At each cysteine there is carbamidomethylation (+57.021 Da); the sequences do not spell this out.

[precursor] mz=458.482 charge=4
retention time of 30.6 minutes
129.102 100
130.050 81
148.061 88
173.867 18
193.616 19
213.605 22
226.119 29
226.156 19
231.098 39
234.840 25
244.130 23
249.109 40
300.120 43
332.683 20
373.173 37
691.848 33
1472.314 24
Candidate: DKEPKAPDKSATNISTE (highly likely, 90%)
Monoisotopic mass: 1829.9007 Da
Explained intensity: 59%
Residues whose order the peaks leave open: D1-K2, P4-N13, I14-S15
Identified fragments:
* 148.061 = y1+
* 249.109 = y2+
* 244.130 = b2+
* 373.173 = b3+
* 691.848 = b13++
* 130.050 = y1-H2O+
* 231.098 = y2-H2O+
* 226.119 = b2-H2O+
* 226.156 = int. PK

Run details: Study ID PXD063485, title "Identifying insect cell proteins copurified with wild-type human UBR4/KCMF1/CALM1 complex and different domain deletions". The sample under study is from Trichoplusia ni. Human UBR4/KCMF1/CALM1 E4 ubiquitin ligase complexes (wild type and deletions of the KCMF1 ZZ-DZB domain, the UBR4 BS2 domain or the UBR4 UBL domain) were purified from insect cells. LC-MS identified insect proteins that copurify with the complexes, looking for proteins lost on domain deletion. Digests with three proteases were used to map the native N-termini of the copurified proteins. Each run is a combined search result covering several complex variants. The sample: strain: High Five cells; material: purified recombinant human UBR4/KCMF1/CALM1 complex with copurified insect proteins; extract: HisTrap affinity and size-exclusion purification. Protein digestion was performed with Asp-N. The measurements used Orbitrap Exploris 480 as the mass spectrometer and HCD for fragmentation.